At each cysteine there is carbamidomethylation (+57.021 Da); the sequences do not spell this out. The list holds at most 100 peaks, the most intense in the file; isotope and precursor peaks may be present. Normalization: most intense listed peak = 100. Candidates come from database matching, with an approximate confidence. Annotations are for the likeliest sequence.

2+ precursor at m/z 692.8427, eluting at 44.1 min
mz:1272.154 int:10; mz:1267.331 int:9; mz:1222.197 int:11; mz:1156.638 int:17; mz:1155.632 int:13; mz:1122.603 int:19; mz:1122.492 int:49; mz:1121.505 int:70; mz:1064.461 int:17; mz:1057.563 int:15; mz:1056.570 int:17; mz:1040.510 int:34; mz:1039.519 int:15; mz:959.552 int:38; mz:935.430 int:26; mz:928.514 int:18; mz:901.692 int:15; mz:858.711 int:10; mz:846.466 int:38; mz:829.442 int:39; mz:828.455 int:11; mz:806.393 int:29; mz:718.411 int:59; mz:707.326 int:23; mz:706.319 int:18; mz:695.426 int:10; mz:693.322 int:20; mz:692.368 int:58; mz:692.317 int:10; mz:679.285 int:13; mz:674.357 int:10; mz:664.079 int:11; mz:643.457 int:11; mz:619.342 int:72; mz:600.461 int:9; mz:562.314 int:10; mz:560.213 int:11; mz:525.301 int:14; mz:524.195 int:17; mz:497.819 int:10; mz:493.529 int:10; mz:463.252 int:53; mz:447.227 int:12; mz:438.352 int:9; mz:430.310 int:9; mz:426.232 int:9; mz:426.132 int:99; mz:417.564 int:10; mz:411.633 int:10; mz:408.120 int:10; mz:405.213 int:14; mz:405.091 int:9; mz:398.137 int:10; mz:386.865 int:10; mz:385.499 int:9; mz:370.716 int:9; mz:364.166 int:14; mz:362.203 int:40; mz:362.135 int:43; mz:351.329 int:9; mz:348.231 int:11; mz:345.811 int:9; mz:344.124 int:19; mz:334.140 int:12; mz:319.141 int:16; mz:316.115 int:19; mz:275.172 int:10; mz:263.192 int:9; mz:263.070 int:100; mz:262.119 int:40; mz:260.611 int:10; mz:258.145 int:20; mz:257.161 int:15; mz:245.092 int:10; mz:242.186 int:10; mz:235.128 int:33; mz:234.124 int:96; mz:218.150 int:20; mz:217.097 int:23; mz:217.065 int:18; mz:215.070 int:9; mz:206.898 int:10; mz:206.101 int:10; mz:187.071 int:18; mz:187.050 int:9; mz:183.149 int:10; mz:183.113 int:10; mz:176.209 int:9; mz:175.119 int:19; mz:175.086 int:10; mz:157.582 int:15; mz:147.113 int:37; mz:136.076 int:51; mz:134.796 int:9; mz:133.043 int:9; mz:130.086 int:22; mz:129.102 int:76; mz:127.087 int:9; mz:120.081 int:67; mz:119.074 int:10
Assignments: y1+ = 147.113, y2+ = 275.172, y3+ = 362.203, y4+ = 463.252, y5+ = 562.314, y6+ = 619.342, y7+ = 718.411, y8+ = 846.466, y9+ = 959.552, b2+ = 263.070, b3+ = 426.132, y1-H2O+ = 129.102, y1-NH3+ = 130.086, y2-H2O+ = 257.161, y2-NH3+ = 258.145, y8-H2O+ = 828.455, y8-NH3+ = 829.442, b3-CH4SO+ = 362.135, b3-H2O+ = 408.120, a3+ = 398.137, int YLQ = 405.213, immonium Y = 136.076
Possible sequences:
1. M[+15.9949]DYLQVGVTSQK [0.99]
PTMs: oxidation on M1
Formula: C59H97N15O21S
Theoretical neutral mass: 1383.6704 Da
Species: Homo sapiens
Order not shown by the fragments: M1-D2

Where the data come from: In terms of species, the sample is from Homo sapiens. Recorded for this sample: clinical group: histologically normal; time: adult; material: retina; extract: basic reversed-phase peptide fractionation; method: basic reversed-phase fractionation, LTQ Orbitrap Elite; fraction: 12. Digestion protease: trypsin. The fragments were produced by HCD.